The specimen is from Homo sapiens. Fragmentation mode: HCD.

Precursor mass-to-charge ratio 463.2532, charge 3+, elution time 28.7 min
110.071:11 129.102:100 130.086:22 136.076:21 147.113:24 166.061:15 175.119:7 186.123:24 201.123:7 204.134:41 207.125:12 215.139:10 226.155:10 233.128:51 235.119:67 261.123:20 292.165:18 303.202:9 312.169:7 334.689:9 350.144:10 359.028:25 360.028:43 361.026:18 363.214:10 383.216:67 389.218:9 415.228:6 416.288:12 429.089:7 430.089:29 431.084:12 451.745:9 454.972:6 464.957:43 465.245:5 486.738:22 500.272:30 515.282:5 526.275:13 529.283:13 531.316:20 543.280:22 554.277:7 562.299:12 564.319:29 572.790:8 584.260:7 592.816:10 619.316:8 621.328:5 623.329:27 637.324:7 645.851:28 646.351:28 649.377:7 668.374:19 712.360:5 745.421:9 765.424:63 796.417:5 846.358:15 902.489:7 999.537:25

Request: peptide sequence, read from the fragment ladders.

With a charge of 3+, the precursor at m/z 463.2532 amounts to 1386.738 Da as a neutral molecule.

Stepping through the y ions from the C-terminus, beginning from water plus a proton (19.018):
y1 147.113: +128.095 = K
y2 204.134: +57.021 = G
y3 303.202: +99.068 = V
y4 416.288: +113.086 = L/I
y5 531.316: +115.028 = D
y6 668.374: +137.058 = H
y7 765.424: +97.050 = P
y8 902.489: +137.065 = H
y9 999.537: +97.048 = P
Subtracting the last y ion from MH+: 388.21 = a gap, not read here

In the b series, reading runs from the N-terminus and begins at a proton (1.007):
b2 261.123: +260.116 = a gap that could be L/I + M(+15.99), or P + Y
b3 389.218: +128.095 = K
b5 623.329: +234.111 = a gap that could be A + Y, or F + S, or H + P

Putting the steps together: [260.116]KPHPHDLVGK. This is not a full sequence. Read L as L or I.

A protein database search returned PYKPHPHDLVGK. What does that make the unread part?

PY weighs 260.116, for the gap of 260.116.
Total: 1386.741 Da calculated, 1386.738 Da from the precursor.

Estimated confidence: 0.99
Interpreted peaks: 147.11 = y1 | 204.13 = y2 | 303.20 = y3 | 416.29 = y4 | 531.32 = y5 | 668.37 = y6 | 334.69 = y6²⁺ | 765.42 = y7 | 383.22 = y7²⁺ | 902.49 = y8 | 451.75 = y8²⁺ | 999.54 = y9 | 500.27 = y9²⁺ | 564.32 = y10²⁺ | 645.85 = y11²⁺ | 261.12 = b2 | 389.22 = b3 | 623.33 = b5 | 312.17 = b5²⁺ | 486.74 = b8²⁺ | 543.28 = b9²⁺ | 592.82 = b10²⁺ | 621.33 = b11²⁺ | 129.10 = y1-H2O | 130.09 = y1-NH3 | 186.12 = y2-H2O | 233.13 = a2 | 207.13 = internal-PH-CO | 226.16 = internal-KP | 235.12 = internal-PH | 292.17 = internal-YK | 350.14 = internal-PHD | 363.21 = internal-KPH | 465.25 = internal-HDLV | 526.28 = internal-YKPH | 562.30 = internal-PHDLV | 584.26 = internal-PHPHD | 619.32 = internal-PHDLVG | 110.07 = imm H | 136.08 = imm Y | 646.35 = y11²⁺ isotope